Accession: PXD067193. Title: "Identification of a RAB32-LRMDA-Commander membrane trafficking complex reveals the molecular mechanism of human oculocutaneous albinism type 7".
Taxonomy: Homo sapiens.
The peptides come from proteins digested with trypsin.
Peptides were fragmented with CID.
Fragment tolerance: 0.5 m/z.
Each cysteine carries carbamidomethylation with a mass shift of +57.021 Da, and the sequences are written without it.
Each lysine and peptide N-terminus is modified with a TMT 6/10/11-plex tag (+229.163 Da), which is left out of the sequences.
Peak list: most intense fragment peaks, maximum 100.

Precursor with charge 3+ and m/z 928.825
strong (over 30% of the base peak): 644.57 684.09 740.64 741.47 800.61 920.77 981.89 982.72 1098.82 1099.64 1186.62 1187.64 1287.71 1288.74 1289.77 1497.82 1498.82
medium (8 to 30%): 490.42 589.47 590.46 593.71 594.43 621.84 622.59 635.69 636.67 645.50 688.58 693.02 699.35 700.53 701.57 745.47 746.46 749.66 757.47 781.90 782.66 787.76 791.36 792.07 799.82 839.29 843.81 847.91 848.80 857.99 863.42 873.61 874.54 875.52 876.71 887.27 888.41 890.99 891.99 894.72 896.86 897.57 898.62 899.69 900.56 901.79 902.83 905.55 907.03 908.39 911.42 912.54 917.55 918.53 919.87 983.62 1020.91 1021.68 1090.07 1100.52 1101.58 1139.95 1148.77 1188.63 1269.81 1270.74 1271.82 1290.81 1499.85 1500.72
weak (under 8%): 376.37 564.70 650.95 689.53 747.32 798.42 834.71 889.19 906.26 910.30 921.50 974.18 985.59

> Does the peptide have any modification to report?
No, none.

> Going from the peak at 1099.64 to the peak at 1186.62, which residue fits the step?
The gap is 86.98, which matches serine (S), residue mass 87.03.

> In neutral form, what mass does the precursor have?
2783.453 Da, i.e. (m/z − 1.00728) × 3.

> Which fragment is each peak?
| m/z | ion |
|---|---|
| 740.64 | b12-18^2+ |
| 1099.64 | b8 |
| 1287.71 | y10 |
| 1288.74 | y10 13C |
| 1098.82 | b19^2+ |
| 644.57 | y10^2+ |
| 1497.82 | b12 |
| 684.09 | b11-18^2+ |
| 1186.62 | b9 |
| 745.47 | b5 |
| 589.47 | y3 |
| 1100.52 | b8 13C |
| 873.61 | y6 |
| 749.66 | b12^2+ |
| 1270.74 | y10-17 |
| 746.46 | b5 13C |
| 490.42 | y2 |
| 693.02 | b11^2+ |
| 1020.91 | y17^2+ |
| 843.81 | y14^2+ |
| 874.54 | y6 13C |
| 1271.82 | y10-17 13C |
| 688.58 | y4 |
| 834.71 | y14-18^2+ |
| 985.59 | y7-17 |
| 376.37 | y1 |

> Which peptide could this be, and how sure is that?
{"TTSPEPQESPTLPSTEGQVVNK": "99%"}